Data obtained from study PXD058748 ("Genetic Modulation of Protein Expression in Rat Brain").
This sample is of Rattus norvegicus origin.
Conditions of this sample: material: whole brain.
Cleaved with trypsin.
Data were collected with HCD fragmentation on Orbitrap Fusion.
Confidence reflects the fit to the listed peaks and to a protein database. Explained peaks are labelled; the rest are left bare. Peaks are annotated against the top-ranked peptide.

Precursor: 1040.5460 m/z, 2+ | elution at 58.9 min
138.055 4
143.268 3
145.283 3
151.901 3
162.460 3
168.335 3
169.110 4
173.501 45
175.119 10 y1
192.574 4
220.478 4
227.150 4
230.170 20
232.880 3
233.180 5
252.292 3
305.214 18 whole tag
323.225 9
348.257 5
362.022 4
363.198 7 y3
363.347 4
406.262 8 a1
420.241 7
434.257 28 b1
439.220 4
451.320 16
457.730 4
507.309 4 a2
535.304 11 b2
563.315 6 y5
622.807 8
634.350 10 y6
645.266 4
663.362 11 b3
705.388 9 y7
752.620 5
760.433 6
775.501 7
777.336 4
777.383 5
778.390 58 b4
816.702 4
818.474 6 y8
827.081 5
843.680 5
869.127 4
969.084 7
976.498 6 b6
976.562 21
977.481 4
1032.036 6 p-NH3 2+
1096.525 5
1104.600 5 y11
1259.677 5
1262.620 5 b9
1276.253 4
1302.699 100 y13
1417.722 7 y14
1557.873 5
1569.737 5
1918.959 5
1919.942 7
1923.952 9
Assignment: [+304.2071]-ETQDPTAQSLAASLSTR
How sure: very high
Monoisotopic mass: 2079.0769 Da | Precursor error: +0.3 ppm | Backbone bonds with an ion: 11 of 16 | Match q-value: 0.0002 | Stretches of unproven order: P5-T6, A7-S9, S13-L14, S15-T16